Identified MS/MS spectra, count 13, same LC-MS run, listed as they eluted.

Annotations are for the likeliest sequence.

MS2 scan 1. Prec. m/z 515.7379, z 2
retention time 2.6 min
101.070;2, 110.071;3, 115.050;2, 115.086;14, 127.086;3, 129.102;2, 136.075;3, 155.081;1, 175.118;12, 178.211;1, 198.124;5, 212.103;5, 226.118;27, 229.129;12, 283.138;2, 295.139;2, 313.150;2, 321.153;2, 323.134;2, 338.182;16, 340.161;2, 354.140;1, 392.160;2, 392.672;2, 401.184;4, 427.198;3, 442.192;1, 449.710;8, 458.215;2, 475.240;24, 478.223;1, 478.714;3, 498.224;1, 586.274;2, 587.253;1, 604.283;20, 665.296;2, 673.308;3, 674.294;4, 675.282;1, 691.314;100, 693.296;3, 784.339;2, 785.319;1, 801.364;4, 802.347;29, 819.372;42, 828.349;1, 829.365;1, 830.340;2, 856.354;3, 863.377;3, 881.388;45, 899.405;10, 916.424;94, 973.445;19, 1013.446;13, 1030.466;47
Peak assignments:
101.07: imm(Q)
110.07: imm(H)
115.05: b2+
127.09: internal-GP-CO
136.08: imm(Y)
155.08: internal-GP
175.12: y1+
198.12: internal-PQ-CO
212.10: b3+
226.12: internal-PQ
283.14: internal-GPQ
295.14: internal-PQS-H2O
313.15: internal-PQS
321.15: y2-NH3+
323.13: b4-NH3+
338.18: y2+
340.16: b4+
354.14: internal-SEH
401.18: y6-H2O++
442.19: internal-PQSE
449.71: y7-H2O++
458.22: y3-NH3+
475.24: y3+
478.22: y8-H2O++
478.71: y8-NH3++
586.27: y4-H2O+
587.25: y4-NH3+
604.28: y4+
665.30: a7+
673.31: y5-H2O+
674.29: y5-NH3+
675.28: b7-H2O+
691.31: y5+
693.30: b7+
801.36: y6-H2O+
802.35: y6-NH3+
819.37: y6+
856.35: b8+
899.41: y7-NH3+
916.42: y7+
973.45: y8+
1030.47: parent+
Ranked matches:
1) GGPQSEHYR	0.99

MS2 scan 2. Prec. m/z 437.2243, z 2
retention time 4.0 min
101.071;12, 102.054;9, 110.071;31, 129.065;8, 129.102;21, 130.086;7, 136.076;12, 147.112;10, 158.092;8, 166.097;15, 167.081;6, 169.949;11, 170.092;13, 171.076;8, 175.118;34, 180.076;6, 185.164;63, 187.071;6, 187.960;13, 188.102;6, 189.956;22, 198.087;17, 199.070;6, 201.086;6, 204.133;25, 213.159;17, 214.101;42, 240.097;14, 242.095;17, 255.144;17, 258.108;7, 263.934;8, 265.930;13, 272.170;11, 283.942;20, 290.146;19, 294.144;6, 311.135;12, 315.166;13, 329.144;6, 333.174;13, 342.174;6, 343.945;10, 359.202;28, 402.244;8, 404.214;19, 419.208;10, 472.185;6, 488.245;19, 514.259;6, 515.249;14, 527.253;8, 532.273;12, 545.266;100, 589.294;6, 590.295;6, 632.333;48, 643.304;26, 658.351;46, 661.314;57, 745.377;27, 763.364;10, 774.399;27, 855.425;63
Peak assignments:
101.07: a1+
102.05: imm(E)
158.09: y1-NH3+
175.12: y1+
188.10: a2+
198.09: b2-H2O+
199.07: b2-NH3+
255.14: y2-NH3+
272.17: y2+
342.17: y3-NH3+
359.20: y3+
488.25: y4+
515.25: b5+
527.25: y5-H2O+
545.27: y5+
658.35: y6+
745.38: y7+
Ranked matches:
1) QSLGESPR	0.99

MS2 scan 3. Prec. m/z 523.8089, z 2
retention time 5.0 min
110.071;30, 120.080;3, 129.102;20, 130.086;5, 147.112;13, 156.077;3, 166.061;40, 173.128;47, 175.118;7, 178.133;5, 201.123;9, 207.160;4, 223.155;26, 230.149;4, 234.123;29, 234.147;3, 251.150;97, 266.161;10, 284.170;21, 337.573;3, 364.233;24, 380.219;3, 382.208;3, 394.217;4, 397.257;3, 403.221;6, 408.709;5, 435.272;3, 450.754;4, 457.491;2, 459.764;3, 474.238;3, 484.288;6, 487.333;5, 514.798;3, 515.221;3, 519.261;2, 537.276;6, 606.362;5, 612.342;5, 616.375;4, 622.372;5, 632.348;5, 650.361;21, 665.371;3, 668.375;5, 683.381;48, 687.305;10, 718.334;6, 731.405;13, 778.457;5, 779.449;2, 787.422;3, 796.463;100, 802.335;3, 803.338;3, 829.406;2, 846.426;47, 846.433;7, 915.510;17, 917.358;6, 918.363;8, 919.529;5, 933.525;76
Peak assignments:
110.07: imm(H)
129.10: y1-H2O+
130.09: y1-NH3+
147.11: y1+
173.13: internal-SL-CO
201.12: internal-SL
223.16: a2+
251.15: b2+
266.16: y2-H2O+
284.17: y2+
364.23: b3+
397.26: y3+
435.27: b4+
450.75: b8++
484.29: y4+
514.80: parent-H2O++
612.34: y5+
632.35: b6-H2O+
650.36: b6+
665.37: y6-H2O+
683.38: y6+
778.46: y7-H2O+
796.46: y7+
915.51: y8-H2O+
933.53: y8+
Ranked matches:
1) IHLAQSLHK	0.99

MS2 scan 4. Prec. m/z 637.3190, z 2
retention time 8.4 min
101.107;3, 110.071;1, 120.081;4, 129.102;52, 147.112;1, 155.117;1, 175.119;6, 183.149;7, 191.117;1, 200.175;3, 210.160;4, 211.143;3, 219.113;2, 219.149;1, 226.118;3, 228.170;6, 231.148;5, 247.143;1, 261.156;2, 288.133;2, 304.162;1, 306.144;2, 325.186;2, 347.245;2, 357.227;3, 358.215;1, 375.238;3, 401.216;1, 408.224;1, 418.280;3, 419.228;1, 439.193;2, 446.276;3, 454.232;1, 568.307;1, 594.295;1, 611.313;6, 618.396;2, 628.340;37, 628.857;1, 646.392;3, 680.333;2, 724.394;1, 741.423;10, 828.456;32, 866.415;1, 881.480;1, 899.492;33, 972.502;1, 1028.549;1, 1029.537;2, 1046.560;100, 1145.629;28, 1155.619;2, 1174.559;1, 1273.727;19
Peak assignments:
101.11: imm(K)
110.07: imm(H)
120.08: imm(F)
129.10: y1-H2O+
147.11: y1+
261.16: y2+
408.22: y3+
439.19: b4+
594.30: y4+
680.33: b6+
866.42: b7+
972.50: y7+
1174.56: y9+
Ranked matches:
1) VSDHIQWFNK	0.90
Likely also present: KVFASLPQVER/2 at m/z 637.37, with y1+ 175.12, b2+ 228.17, y2+ 304.16, b3+ 375.24, b4+ 446.28, y5+ 628.34, b6+ 646.39, y6+ 741.42, y7+ 828.46, y8+ 899.49, y9+ 1046.56, y10+ 1145.63

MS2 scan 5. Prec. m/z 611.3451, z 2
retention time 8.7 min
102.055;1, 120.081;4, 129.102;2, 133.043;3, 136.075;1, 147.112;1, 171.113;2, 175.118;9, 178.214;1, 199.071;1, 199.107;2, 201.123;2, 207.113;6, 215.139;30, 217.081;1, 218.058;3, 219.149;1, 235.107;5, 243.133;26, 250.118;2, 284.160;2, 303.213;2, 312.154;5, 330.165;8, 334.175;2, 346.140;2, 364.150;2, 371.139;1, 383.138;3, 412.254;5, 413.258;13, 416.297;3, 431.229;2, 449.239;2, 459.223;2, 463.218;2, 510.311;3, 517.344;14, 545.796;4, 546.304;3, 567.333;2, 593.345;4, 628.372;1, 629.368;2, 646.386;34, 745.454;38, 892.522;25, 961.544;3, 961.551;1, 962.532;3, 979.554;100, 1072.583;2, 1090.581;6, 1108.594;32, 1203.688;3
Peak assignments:
102.06: imm(E)
120.08: imm(F)
175.12: y1+
199.07: internal-ES-H2O
207.11: internal-SF-CO
215.14: a2+
217.08: internal-ES
235.11: internal-SF
243.13: b2+
303.21: y2+
312.15: b3-H2O+
330.17: b3+
334.18: internal-SFV
346.14: internal-ESF-H2O
364.15: internal-ESF
416.30: y3+
459.22: b4-H2O+
463.22: internal-ESFV
517.34: y4+
545.80: y9-H2O++
628.37: y5-H2O+
646.39: y5+
745.45: y6+
892.52: y7+
961.54: y8-H2O+
962.53: y8-NH3+
979.55: y8+
1090.58: y9-H2O+
1108.59: y9+
Ranked matches:
1) IESFVETLKR	0.99

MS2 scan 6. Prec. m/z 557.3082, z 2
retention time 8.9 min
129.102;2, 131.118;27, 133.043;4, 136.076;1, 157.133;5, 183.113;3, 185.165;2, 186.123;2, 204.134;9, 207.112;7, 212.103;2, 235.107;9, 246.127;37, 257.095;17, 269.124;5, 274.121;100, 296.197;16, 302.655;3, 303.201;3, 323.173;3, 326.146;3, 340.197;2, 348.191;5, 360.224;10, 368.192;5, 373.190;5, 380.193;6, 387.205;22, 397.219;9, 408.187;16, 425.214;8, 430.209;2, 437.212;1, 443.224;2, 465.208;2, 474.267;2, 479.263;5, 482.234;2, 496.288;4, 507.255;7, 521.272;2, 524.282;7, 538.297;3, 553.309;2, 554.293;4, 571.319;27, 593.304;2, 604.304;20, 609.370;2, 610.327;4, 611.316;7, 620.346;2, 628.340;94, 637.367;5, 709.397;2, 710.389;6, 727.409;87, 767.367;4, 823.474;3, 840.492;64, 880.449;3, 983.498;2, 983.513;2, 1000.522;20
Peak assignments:
129.10: y1-H2O+
133.04: imm(C(cam))
186.12: y2-H2O+
204.13: y2+
212.10: internal-PN
246.13: a2+
269.12: internal-GPN
274.12: b2+
303.20: y3+
326.15: internal-GPNG
360.22: y4+
368.19: internal-VGPN
373.19: internal-C(cam)IV
387.21: b3+
425.21: internal-PNGVG
430.21: internal-C(cam)IVG
474.27: y5+
554.29: y6-NH3+
571.32: y6+
611.32: y7-NH3+
628.34: y7+
710.39: y8-NH3+
727.41: y8+
840.49: y9+
983.50: y10-NH3+
1000.52: y10+
Ranked matches:
1) IC(cam)IVGPNGVGK	0.99

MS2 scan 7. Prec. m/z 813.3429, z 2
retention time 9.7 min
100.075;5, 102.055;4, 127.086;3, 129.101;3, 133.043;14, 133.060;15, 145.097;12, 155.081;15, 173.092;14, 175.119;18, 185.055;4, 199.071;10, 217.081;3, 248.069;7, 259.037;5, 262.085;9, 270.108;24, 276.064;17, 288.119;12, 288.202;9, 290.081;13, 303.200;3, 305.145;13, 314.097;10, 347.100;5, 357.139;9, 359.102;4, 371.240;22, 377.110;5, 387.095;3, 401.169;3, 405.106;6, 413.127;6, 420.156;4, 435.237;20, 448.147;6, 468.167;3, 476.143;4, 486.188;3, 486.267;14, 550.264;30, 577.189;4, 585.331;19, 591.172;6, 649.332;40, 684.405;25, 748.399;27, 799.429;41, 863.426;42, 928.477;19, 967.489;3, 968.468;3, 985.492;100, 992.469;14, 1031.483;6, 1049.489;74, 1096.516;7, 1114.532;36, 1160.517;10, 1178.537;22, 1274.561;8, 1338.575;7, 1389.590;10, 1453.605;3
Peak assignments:
102.06: imm(E)
133.04: imm(C(cam))
145.10: a2+
155.08: b2-H2O+
173.09: b2+
175.12: y1+
199.07: internal-TD-H2O
217.08: internal-TD
248.07: internal-DC(cam)-CO
262.09: internal-C(cam)E-CO
270.11: b3-H2O+
276.06: internal-DC(cam)
288.12: b3+
288.20: y2+
290.08: internal-C(cam)E
347.10: internal-C(cam)EG
359.10: internal-TDC(cam)-H2O
371.24: y3-CH4SO+
377.11: internal-TDC(cam)
387.10: internal-DC(cam)E-H2O
401.17: internal-GEDV
405.11: internal-DC(cam)E
420.16: a4+
435.24: y3+
448.15: b4+
476.14: internal-C(cam)EGE
486.27: y4-CH4SO+
550.26: y4+
577.19: b5+
585.33: y5-CH4SO+
649.33: y5+
684.41: y6-CH4SO+
748.40: y6+
799.43: y7-CH4SO+
863.43: y7+
985.49: y9-CH4SO+
992.47: y8+
1031.48: y9-H2O+
1049.49: y9+
1114.53: y10-CH4SO+
1160.52: y10-H2O+
1178.54: y10+
1274.56: y11-CH4SO+
1389.59: y12-CH4SO+
Ranked matches:
1) ATDC(cam)EGEDVVDM(ox)LR	0.99

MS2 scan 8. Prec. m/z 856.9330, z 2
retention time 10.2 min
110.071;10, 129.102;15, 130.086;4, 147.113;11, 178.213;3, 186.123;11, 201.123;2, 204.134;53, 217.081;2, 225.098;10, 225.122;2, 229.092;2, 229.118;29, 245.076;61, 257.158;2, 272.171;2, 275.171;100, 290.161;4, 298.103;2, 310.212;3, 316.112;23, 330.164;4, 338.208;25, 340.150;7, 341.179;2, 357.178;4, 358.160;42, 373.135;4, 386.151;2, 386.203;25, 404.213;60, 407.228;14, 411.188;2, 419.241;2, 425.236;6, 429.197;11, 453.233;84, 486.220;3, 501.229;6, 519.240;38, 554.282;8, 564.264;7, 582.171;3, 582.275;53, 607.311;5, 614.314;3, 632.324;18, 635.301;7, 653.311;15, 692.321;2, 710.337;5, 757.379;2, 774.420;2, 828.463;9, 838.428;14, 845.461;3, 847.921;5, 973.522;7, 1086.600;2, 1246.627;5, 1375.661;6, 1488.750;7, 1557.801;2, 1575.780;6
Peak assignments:
110.07: imm(H)
225.10: b2+
272.17: y2+
419.24: y3+
582.28: b10-H2O++
774.42: y6+
845.46: y7+
847.92: parent-H2O++
973.52: y8+
1086.60: y9+
1246.63: y10+
1375.66: y11+
1488.75: y12+
1557.80: y13-H2O+
1575.78: y13+
Ranked matches:
1) HSLEC(cam)IQANQIFPR	0.90

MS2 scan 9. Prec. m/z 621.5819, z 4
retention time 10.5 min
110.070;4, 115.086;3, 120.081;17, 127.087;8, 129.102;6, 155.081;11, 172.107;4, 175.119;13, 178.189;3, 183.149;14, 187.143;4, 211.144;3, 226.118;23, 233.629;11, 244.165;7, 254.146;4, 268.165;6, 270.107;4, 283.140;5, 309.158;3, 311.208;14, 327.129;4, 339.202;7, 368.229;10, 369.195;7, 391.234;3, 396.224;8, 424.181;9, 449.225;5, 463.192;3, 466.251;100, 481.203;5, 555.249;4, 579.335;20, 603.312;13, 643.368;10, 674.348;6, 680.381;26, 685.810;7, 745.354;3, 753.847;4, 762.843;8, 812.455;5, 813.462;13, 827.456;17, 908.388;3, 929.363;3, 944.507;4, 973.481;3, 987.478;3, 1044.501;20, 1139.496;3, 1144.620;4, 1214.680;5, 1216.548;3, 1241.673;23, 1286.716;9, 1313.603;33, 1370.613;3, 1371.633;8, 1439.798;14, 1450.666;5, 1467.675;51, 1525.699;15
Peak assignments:
110.07: imm(H)
120.08: imm(F)
129.10: y1-H2O+
244.17: y2+
391.23: y3+
579.34: b11++
603.31: y5+
643.37: b13++
674.35: y6+
973.48: y11+
1044.50: y12+
1214.68: b12+
1439.80: b15+
Ranked matches:
1) KTELLPHPGALGAPGAGGGGAAPDFPK	0.90

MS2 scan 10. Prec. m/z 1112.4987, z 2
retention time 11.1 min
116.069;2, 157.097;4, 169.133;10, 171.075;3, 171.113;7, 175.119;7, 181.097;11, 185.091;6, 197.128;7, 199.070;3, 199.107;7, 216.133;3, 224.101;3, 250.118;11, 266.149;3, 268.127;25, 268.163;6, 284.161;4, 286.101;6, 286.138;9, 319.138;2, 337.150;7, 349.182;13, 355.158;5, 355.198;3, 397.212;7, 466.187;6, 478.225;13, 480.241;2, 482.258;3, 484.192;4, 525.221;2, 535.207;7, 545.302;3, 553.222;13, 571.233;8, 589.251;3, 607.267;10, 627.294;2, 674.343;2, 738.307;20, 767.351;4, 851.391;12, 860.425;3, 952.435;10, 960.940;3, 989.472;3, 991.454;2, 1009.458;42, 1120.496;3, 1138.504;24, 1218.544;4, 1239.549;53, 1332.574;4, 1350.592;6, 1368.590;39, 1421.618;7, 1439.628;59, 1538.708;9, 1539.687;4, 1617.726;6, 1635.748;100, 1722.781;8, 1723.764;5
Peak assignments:
157.10: internal-SP-CO
169.13: internal-PV-CO
171.11: internal-VA
175.12: y1+
181.10: internal-PT-H2O
185.09: internal-SP
197.13: internal-PV
199.07: b2-H2O+
199.11: internal-PT
266.15: internal-SPV-H2O
268.13: internal-SPT-H2O
268.16: internal-PVA
284.16: internal-SPV
286.10: b3-H2O+
286.14: internal-SPT
349.18: y3+
355.20: internal-SPVA
478.23: y4+
482.26: internal-PTSPV
571.23: b6-H2O+
607.27: y5+
627.29: internal-PVAETE
738.31: y6+
767.35: b8-H2O+
851.39: y7+
952.44: y8+
960.94: y18++
991.45: y9-H2O+
1009.46: y9+
1120.50: y10-H2O+
1138.50: y10+
1239.55: y11+
1350.59: y12-H2O+
1368.59: y12+
1421.62: y13-H2O+
1439.63: y13+
1538.71: y14+
1617.73: b16+
1635.75: y15+
1722.78: y16+
Ranked matches:
1) ESSPTSPVAETEGTIMEESSR	0.99
Likely also present: AWSTGDC(cam)DNGGDEWEQEIR/2 at m/z 1112.94, with y4+ 545.30, y5+ 674.34, y6+ 860.43, y7+ 989.47, y10+ 1218.54, y11+ 1332.57

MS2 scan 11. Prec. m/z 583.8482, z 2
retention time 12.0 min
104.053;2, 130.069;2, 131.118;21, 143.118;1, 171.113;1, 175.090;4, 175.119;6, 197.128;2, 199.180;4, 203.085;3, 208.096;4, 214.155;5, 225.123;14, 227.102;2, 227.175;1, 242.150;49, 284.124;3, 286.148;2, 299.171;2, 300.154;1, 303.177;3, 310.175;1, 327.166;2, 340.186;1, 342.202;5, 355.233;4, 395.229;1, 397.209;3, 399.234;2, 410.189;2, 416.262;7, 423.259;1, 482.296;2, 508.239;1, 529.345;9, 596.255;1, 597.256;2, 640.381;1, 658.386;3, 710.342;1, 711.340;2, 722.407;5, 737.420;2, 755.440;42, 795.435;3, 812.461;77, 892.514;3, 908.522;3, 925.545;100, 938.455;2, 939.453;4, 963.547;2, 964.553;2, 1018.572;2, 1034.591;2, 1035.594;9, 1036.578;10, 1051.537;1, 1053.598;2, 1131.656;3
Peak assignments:
143.12: internal-LG-CO
171.11: internal-LG
175.12: y1+
199.18: internal-IL-CO
214.16: a2+
225.12: b2-NH3+
227.10: internal-PE
227.18: internal-IL
242.15: b2+
284.12: internal-GPE
286.15: y2-NH3+
299.17: internal-QLG
303.18: y2+
340.19: internal-PEI
355.23: b3+
395.23: b4-NH3+
397.21: internal-LGPE
399.23: y3-NH3+
416.26: y3+
529.35: y4+
640.38: y5-H2O+
658.39: y5+
755.44: y6+
795.44: y7-NH3+
812.46: y7+
908.52: y8-NH3+
925.55: y8+
1035.59: y9-H2O+
1036.58: y9-NH3+
1053.60: y9+
Ranked matches:
1) LQLGPEILQR	0.99

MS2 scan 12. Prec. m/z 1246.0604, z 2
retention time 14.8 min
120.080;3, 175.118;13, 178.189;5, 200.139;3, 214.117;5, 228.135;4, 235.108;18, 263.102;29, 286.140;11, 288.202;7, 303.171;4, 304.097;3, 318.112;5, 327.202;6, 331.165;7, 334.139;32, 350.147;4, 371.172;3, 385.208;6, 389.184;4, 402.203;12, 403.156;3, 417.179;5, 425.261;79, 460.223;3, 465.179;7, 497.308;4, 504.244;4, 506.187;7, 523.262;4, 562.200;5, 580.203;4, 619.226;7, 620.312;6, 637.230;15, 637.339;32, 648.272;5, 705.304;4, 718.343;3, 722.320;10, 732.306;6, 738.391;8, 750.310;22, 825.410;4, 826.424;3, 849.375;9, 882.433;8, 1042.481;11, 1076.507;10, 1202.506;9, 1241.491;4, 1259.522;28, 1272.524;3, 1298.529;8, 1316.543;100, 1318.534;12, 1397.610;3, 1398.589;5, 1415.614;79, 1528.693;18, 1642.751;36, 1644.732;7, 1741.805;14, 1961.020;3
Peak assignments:
120.08: imm(F)
175.12: y1+
200.14: internal-NI-CO
214.12: internal-VN
228.14: internal-NI
235.11: a2+
263.10: b2+
286.14: internal-DGL
288.20: y2+
304.10: internal-MDG
318.11: internal-AMD
327.20: internal-LVN
334.14: b3+
350.15: internal-PDH
385.21: internal-DGLV
417.18: internal-MDGL
425.26: y3+
465.18: b4+
523.26: y4-NH3+
562.20: b5-H2O+
580.20: b5+
620.31: y5-NH3+
637.23: b6+
637.34: y5+
722.32: a7+
732.31: b7-H2O+
738.39: y6+
750.31: b7+
849.38: b8+
882.43: y8+
1076.51: b10+
1202.51: y10+
1259.52: y11+
1298.53: y12-H2O+
1316.54: y12+
1397.61: y13-H2O+
1398.59: y13-NH3+
1415.61: y13+
1528.69: y14+
1642.75: y15+
1741.81: y16+
Ranked matches:
1) DFAMDGLVNIVGGC(cam)C(cam)GSTPDHIR	0.99

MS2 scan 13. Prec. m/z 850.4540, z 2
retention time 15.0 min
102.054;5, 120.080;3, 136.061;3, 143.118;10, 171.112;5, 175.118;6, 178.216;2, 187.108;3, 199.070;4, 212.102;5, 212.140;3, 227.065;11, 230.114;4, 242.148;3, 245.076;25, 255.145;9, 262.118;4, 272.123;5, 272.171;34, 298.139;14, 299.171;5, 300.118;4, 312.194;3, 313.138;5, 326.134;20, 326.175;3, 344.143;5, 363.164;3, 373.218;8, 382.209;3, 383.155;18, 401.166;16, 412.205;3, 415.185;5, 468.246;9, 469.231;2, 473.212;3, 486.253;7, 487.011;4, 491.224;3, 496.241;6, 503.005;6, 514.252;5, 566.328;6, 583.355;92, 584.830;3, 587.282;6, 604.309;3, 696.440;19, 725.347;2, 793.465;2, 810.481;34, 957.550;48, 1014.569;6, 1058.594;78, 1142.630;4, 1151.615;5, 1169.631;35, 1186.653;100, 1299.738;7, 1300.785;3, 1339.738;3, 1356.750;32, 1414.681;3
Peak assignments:
102.05: a1+
120.08: imm(F)
143.12: internal-GI-CO
171.11: internal-GI
175.12: y1+
212.10: internal-QT-H2O
227.07: b2-H2O+
230.11: internal-QT
242.15: internal-IQ
245.08: b2+
255.15: y2-NH3+
262.12: internal-FN
272.12: internal-DVG
272.17: y2+
299.17: internal-GIQ
312.19: internal-PLT
326.13: b3-H2O+
344.14: b3+
363.16: internal-TFN
373.22: y3+
383.16: b4-H2O+
401.17: b4+
486.25: a5+
491.22: internal-QTFN
496.24: b5-H2O+
514.25: b5+
566.33: y5-NH3+
583.36: y5+
584.83: y10-H2O++
696.44: y6+
725.35: b7-H2O+
810.48: y7+
957.55: y8+
1058.59: y9+
1169.63: y10-NH3+
1186.65: y10+
1299.74: y11+
1339.74: y12-NH3+
1356.75: y12+
Ranked matches:
1) EDVGIQTFNLPLTPR	0.99

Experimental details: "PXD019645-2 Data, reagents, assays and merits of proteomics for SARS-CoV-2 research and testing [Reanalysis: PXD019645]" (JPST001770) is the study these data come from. The protein sample was treated with trypsin for digestion. Recorded on Orbitrap Fusion Lumos.